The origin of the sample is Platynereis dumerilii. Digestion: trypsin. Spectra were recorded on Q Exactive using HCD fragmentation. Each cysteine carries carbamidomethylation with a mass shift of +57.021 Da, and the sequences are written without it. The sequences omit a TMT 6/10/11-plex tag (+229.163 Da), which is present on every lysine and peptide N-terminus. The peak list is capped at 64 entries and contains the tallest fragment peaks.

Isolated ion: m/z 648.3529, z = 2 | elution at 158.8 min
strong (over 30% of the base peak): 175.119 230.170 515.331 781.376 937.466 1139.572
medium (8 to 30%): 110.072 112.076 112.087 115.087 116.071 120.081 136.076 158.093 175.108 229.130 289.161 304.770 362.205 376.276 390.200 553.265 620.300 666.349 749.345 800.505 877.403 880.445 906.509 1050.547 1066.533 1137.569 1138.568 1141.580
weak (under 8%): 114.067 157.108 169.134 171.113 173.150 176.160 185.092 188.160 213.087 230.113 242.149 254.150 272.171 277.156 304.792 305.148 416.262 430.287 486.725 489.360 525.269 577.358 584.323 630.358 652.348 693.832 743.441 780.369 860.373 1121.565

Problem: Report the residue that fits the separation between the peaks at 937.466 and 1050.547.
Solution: The distance between the peaks is 113.081, which fits the residue mass of leucine or isoleucine (L/I), 113.084.

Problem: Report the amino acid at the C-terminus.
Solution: Arginine [R].

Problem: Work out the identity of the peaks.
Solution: 175.12 [y1 +R], 416.26 [y4 +GLA], 515.33 [y5 +V], 630.36 [y6 +D], 743.44 [y7 +L], 906.51 [y8 +Y], 390.20 [b1 +C], 553.27 [b2 +Y], 666.35 [b3 +L], 781.38 [b4 +D], 880.45 [b5 +V], 937.47 [b6 +G], 1050.55 [b7 +L], 157.11 [y1-H2O], 158.09 [y1-NH3], 229.13 [y2-NH3], 362.21 [a1], 525.27 [a2], 171.11 [GL internal], 242.15 [GLA internal], 277.16 [YL internal], 112.09 [Imm-R-NH3], 136.08 [Imm-Y], 230.17 [intact tag]

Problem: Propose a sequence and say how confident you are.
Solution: {"CYLDVGLAR": "firm, 99%"}

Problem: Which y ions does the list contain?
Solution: y1, y4, y5, y6, y7 and y8.

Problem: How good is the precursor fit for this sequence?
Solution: m/z (calc) = 648.3526; error = +0.5 ppm.

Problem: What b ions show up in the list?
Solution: b1, b2, b3, b4, b5, b6 and b7.

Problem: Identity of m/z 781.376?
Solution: Identity of m/z 781.376: b4 - the first 4 residues (CYLD), charge 1+.